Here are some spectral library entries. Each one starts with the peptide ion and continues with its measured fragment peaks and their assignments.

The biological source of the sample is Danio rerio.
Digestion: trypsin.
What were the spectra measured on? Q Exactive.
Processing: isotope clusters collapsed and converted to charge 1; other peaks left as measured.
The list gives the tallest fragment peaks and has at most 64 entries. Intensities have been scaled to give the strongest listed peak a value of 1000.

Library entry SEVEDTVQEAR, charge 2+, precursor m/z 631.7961
101.0713(154) "imm Q"
102.0556(137) "imm E"
110.0715(190)
112.0506(65)
120.0809(69)
126.0553(77)
129.0667(88)
129.1022(280)
130.0864(113)
136.0758(292)
143.0816(49)
147.1127(285)
152.0572(47)
154.0497(113)
158.0922(165) "y1-17"
159.0766(61)
171.0764(152)
173.1291(91) "int(TV-28)"
175.1189(514) "y1"
180.1022(127)
183.1125(70) "int(TV-18)"
186.0878(74)
189.0870(549) "a2"
201.1237(201) "int(TV)"
207.1132(170)
212.1031(81)
213.0336(45)
215.1395(58)
216.0982(56)
217.0815(1000) "b2"
226.1206(61)
229.1187(203) "int(EV)"
234.1452(83)
235.1075(65)
246.1562(154) "y2"
261.1273(85)
271.1777(78)
316.1490(106) "b3"
323.1365(61)
344.1443(72) "int(VED)"
344.1831(85)
353.1432(104)
354.1292(103)
371.1527(53)
375.1985(104) "y3"
381.1765(47)
394.8676(47)
431.2669(43)
470.5095(45)
502.3419(50)
503.2602(170) "y4"
549.3377(82)
574.2936(80)
602.3258(137) "y5"
613.3688(189)
622.7925(50) "precursor-18^2"
703.3713(213) "y6"
753.2745(47)
794.4099(52)
818.3995(772) "y7"
929.4262(60) "y8-18"
947.4388(789) "y8"
966.4508(107)
1046.5085(456) "y9"
P(correct): 0.99

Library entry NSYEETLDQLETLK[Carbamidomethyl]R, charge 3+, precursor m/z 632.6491
101.0714(90) "imm Q"
102.0554(118) "imm E"
110.0717(106)
115.0504(104)
120.0808(251)
127.0867(93)
129.0658(155)
129.1022(121)
133.0603(70)
136.0756(1000) "imm Y"
147.1126(163)
155.0812(163)
157.0608(259)
174.0872(456) "a2"
175.1189(345) "y1"
187.1441(195) "int(TL-28)"
199.1800(219)
201.1229(96) "int(LD-28)"
202.0821(375) "b2"
213.0865(106)
215.1387(111) "int(TL)"
223.1074(265) "int(SY-28)"
227.1751(135)
229.1183(77) "int(LD)"
244.0927(106) "int(DQ)"
251.1023(83) "int(SY)"
259.0926(120) "int(EE)"
260.1966(168)
261.0861(73)
265.1179(195) "int(YE-28)"
293.1130(215) "int(YE)"
320.1234(78)
342.1285(94)
347.1343(101) "b3-18"
357.1762(63) "int(LDQ)"
360.2337(153) "y2"
365.1446(143) "b3"
406.1577(213)
437.2122(63)
455.2132(72)
473.3215(95) "y3"
574.3659(481) "y4"
685.3929(93) "y5-18"
692.8802(86) "y11-18^2"
701.8867(104) "y11^2"
703.4082(721) "y5"
757.3920(98) "y12-18^2"
816.4935(468) "y6"
848.4250(77)
924.4753(66)
927.5271(129) "y7-17"
927.5375(89)
944.5528(277) "y7"
1004.5331(201)
1037.5582(168)
1059.5760(662) "y8"
1172.6552(153)
1172.6635(161) "y9"
1263.7185(260)
1273.7090(282) "y10"
1385.7377(88) "y11-17"
1403.7465(94)
1495.7747(81)
1531.7871(257) "y12"
P(correct): 0.90